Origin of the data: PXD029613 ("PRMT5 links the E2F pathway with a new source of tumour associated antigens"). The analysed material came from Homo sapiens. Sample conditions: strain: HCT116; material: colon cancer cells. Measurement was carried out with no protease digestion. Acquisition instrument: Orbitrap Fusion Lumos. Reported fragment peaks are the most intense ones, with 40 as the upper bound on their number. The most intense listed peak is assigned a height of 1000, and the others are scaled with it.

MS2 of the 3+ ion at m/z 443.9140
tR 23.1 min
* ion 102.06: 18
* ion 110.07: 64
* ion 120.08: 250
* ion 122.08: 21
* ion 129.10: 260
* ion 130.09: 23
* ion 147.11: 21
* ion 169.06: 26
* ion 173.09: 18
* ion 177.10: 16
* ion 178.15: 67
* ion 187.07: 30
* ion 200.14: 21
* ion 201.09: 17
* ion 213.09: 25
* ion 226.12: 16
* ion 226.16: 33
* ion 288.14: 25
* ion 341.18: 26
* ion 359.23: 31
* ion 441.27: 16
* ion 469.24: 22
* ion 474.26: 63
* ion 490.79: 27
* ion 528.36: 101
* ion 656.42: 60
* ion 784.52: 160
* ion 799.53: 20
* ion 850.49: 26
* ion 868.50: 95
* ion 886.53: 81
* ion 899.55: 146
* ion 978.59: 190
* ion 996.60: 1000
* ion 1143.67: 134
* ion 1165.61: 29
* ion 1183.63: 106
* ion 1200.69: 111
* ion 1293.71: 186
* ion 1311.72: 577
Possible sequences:
#1 EGFPDKQPRKK (99%)
Modifications: none; Elemental formula: C59H96N18O17; Monoisotopic mass: 1328.7201 Da; Precursor mass error: +0.1 ppm; Share of listed intensity explained: 67%; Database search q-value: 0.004; Source protein: Protein S100-A4 (S100A4, P26447); Protein positions: 91-101; Neutral mass: 1328.720 Da; Residues whose order the peaks leave open: P8-K10
Annotated peaks: y1 (147.11), y4 (528.36), y5 (656.42), y6 (784.52), y7 (899.55), y8 (996.60), y9 (1143.67), y10 (1200.69), b2 (187.07), b10 (1183.63), y1-H2O (129.10), y1-NH3 (130.09), y7-H2O++ (441.27), y8-H2O (978.59), b2-H2O (169.06), b10-H2O (1165.61), a1 (102.06), internal-PD (213.09), internal-QP (226.12), internal-PDK (341.18), internal-PDKQ (469.24), Imm-F (120.08)